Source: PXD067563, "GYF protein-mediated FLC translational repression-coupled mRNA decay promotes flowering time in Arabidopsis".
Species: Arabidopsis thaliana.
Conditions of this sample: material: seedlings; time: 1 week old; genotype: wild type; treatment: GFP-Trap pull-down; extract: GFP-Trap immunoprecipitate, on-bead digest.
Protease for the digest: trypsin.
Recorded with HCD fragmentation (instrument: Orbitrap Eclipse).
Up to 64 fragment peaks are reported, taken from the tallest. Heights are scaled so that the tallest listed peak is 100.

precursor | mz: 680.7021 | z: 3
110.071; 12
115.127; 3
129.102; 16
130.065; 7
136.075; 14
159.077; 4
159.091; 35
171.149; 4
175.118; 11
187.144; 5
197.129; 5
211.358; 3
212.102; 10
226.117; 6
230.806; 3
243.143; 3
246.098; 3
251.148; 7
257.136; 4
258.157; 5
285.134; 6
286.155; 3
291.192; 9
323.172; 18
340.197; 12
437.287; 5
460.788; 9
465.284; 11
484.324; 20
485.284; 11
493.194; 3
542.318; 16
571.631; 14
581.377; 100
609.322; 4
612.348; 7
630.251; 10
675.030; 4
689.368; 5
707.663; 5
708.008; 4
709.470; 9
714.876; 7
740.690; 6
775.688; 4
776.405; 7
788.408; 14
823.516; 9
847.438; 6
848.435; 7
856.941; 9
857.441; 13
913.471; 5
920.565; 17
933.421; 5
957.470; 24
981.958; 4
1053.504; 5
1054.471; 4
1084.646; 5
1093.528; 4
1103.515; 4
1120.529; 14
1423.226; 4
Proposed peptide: LTLHFTEDYPNKPPIVR
Reliability: 99%
Molecular formula: C95H146N24O26
Calculated monoisotopic mass: 2039.0840 Da
Error: +0.2 ppm
Explained intensity: 67%
Bond coverage: 11 of 16
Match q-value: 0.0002
Annotation: 110.071 Imm-H | 136.075 Imm-Y | 175.118 y1 | 187.144 a2 | 197.129 b2-H2O | 212.102 PN internal | 243.143 NK internal | 251.148 LH internal | 285.134 HF internal | 291.192 y5++ | 340.197 PNK internal | 437.287 a4 | 460.788 y8++ | 465.284 b4 | 484.324 y4 | 493.194 FTED internal | 542.318 y9++ | 571.631 y14+++ | 581.377 y5 | 609.322 y15+++ | 612.348 b5 | 675.030 parent-NH3+++ | 709.470 y6 | 714.876 y12++ | 788.408 y13++ | 823.516 y7 | 848.435 y14-NH3++ | 856.941 y14++ | 857.441 y14++ M+1 | 913.471 y15++ | 920.565 y8 | 957.470 b8 | 1120.529 b9